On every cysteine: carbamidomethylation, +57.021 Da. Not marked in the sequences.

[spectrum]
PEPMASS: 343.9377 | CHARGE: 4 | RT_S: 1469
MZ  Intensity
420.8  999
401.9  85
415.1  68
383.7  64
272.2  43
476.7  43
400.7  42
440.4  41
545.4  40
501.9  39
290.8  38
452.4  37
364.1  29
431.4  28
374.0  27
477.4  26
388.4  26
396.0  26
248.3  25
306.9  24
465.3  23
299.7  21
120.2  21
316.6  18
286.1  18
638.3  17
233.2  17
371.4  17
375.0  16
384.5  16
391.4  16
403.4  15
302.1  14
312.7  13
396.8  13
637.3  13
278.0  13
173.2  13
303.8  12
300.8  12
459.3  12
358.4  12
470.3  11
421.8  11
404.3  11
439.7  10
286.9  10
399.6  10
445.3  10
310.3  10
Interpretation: IGLCHGHQVVPR
P(correct): 0.99
Not ruled out: none in contention
Modified residues: only the fixed ones | Elemental formula: C59H97N21O15S | Precursor mass error: +1.7 ppm | Bond coverage: 7 of 11 | Source protein: Vacuolar protein sorting-associated protein 29 (Vps29, Q9VPX5) | Position in protein: 82-93 | Species: Drosophila melanogaster | Neutral mass: 1371.722 Da
Ions assigned:
y2: 272.2
y5(2+): 299.7
y10(3+): 401.9
y11(3+): 420.8
y8(2+): 465.3
b9(2+): 501.9
y9(2+): 545.4

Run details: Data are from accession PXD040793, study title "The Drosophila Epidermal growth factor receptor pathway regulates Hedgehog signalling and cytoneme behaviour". Organism of origin: Drosophila melanogaster. Experimental condition: material: whole larvae; genotype: act-Gal4, Gal80ts > UAS-Ihog-RFP; treatment: RFP-Trap pull-down of Ihog-RFP; time: 18 h transgene expression; extract: RFP-Trap immunoprecipitate. Digestion enzyme: trypsin. Instrument: LTQ Orbitrap Velos, CID. Fragment masses are of low resolution, good to about 0.5 m/z.